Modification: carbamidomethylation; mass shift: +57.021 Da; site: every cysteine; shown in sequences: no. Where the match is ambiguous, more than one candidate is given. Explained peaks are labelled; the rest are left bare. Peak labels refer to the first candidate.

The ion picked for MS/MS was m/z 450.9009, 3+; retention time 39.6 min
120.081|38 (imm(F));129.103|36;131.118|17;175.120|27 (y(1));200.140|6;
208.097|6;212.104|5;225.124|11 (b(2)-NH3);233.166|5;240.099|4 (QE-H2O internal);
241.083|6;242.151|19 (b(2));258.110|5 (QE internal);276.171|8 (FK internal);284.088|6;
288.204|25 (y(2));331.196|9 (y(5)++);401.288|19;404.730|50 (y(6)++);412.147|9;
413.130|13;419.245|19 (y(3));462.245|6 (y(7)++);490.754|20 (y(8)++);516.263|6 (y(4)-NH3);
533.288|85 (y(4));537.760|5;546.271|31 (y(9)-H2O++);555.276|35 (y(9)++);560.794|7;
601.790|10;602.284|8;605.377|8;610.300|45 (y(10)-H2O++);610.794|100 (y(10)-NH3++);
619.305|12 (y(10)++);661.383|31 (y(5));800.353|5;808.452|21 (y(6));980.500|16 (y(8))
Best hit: IQEGDFKNMLR (confidence 99%)
Order taken from the database: none

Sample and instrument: Sample origin: Homo sapiens. Proteolysis was carried out with trypsin. The technique used to fragment the peptides was HCD.